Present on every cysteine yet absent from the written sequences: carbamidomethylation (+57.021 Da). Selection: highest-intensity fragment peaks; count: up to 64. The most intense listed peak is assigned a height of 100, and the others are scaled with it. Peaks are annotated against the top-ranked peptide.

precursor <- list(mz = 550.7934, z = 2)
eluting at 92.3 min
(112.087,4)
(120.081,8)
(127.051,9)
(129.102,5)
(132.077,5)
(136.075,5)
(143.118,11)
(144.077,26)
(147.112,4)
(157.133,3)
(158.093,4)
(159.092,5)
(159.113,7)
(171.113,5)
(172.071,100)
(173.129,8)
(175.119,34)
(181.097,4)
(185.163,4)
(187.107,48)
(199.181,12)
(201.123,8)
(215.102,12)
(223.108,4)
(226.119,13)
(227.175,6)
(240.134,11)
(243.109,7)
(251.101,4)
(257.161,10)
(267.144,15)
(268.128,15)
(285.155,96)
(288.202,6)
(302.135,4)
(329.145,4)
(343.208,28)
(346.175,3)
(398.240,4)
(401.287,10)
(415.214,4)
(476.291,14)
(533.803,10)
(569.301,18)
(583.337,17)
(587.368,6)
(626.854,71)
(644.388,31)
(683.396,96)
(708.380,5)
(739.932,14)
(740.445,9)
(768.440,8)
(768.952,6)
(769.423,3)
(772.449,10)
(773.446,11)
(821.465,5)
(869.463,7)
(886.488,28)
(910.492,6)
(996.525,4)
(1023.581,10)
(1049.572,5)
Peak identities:
175.12 y1
288.20 y2
401.29 y3
587.37 y4
644.39 y5
772.45 y6
886.49 y7
215.10 b2
329.15 b3
158.09 y1-NH3
869.46 y7-NH3
187.11 a2
112.09 immonium R-NH3
159.09 immonium W
Sequences that fit:
- DVNQGWLLR: firm, 99%
Modifications: none
Elemental formula: C49H77N15O14
Calculated mass: 1099.5774 Da
Explained intensity: 22%
Bond coverage: 7 of 8
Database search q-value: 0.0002
Neutral mass: 1099.572 Da
Order not shown by the fragments: D1-V2
Probable second peptide in the scan: NGLLSVDLIRPEPAR, 3+, precursor 550.65. Ions: b2 172.07, b3 285.16, y3 343.21, b4 398.24, y5 569.30

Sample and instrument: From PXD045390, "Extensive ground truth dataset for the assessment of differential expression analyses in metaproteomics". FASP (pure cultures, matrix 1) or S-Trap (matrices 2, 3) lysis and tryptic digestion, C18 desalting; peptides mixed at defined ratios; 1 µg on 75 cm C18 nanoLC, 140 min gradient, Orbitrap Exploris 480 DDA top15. enzyme=trypsin. Instrument used: Orbitrap Exploris 480. Fragmentation used: HCD.